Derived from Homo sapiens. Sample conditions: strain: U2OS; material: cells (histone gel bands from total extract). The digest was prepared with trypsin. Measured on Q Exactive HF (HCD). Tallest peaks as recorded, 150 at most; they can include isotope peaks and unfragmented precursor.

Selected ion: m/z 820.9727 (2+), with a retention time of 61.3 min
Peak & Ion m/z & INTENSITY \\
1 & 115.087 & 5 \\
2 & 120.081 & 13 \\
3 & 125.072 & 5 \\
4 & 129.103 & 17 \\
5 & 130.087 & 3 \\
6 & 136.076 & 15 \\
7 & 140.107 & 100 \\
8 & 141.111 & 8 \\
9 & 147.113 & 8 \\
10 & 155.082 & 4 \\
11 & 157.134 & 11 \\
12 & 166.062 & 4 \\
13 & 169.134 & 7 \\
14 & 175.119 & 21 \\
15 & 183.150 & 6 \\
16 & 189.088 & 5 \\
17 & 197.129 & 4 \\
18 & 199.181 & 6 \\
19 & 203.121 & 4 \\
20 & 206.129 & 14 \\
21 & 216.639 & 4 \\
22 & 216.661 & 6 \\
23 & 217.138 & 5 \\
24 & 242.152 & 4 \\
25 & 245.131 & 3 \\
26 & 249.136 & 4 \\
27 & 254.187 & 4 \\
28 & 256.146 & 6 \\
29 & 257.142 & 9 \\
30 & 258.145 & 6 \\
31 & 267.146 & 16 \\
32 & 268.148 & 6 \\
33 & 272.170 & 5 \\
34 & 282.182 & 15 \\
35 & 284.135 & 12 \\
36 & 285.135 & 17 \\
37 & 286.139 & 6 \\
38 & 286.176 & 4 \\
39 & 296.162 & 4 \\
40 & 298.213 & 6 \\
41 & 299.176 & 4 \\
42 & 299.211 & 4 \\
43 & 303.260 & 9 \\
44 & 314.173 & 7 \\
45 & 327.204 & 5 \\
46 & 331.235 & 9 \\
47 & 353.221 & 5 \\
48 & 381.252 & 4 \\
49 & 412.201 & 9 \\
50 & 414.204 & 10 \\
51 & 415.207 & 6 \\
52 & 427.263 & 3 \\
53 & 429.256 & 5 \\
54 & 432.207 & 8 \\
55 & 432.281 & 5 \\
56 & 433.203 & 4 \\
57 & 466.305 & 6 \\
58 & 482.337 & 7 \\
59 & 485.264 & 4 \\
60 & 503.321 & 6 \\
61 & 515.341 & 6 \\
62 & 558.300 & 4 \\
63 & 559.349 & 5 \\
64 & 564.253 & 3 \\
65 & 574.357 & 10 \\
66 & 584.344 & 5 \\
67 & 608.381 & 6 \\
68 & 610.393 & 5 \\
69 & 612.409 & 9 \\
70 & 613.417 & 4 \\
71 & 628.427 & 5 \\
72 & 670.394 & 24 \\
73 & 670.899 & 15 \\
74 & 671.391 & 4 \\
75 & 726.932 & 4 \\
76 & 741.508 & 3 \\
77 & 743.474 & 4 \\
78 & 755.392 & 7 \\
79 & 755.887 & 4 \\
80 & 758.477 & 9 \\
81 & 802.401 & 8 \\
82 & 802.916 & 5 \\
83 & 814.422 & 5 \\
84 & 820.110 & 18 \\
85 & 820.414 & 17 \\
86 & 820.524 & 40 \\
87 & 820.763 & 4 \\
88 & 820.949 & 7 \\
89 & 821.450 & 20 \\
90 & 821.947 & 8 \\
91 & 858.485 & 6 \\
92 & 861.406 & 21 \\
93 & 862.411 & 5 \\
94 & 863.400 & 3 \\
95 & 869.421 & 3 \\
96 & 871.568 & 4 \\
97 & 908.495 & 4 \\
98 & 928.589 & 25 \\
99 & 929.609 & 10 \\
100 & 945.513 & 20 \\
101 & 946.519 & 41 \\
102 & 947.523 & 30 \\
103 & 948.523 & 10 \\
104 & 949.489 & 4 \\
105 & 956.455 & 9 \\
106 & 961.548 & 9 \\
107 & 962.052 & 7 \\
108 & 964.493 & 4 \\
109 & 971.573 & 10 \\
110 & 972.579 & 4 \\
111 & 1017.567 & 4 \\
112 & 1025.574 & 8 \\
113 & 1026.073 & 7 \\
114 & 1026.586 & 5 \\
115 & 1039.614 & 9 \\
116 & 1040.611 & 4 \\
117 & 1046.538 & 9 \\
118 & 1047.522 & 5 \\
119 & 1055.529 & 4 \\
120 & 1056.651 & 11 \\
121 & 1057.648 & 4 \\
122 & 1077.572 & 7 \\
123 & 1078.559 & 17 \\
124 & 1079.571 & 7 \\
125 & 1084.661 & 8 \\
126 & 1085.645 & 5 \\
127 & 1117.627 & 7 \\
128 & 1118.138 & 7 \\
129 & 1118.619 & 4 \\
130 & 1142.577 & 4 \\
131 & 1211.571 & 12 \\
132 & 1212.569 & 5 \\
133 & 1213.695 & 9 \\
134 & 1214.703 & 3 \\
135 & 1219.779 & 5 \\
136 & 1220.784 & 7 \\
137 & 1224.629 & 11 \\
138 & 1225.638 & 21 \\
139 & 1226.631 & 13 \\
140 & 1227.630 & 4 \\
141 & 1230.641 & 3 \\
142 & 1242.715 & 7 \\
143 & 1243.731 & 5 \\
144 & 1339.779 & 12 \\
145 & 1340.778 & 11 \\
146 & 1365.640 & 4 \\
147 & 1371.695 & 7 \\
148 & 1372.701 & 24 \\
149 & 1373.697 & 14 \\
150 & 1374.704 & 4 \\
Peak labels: y1-H2O+ at 129.103, y1-NH3+ at 130.087, y1+ at 147.113, b2+ at 189.088, y2+ at 331.235, y3+ at 432.281, y4+ at 503.321, y5+ at 574.357, y11++ at 670.394, y11++ 13C at 670.899, y12++ at 726.932, y6+ at 758.477, y7+ at 871.568, y8+ at 928.589, y9-NH3+ at 1039.614, y9-NH3+ 13C at 1040.611, y9+ at 1056.651, y9+ 13C at 1057.648, y10+ at 1242.715, y11+ at 1339.779, y11+ 13C at 1340.778
Peptide candidates:
1. TSLPWQGLK(prop)AATK(prop)K - 90%
Mods: propionylation on K9 and propionylation on K13 | Elemental formula: C76H125N19O21 | Intensity explained: 15% | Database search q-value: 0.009 | Source protein: Casein kinase I isoform alpha (CSNK1A1, P48729) | Protein positions: 217-230 | Measured neutral mass: 1639.931 Da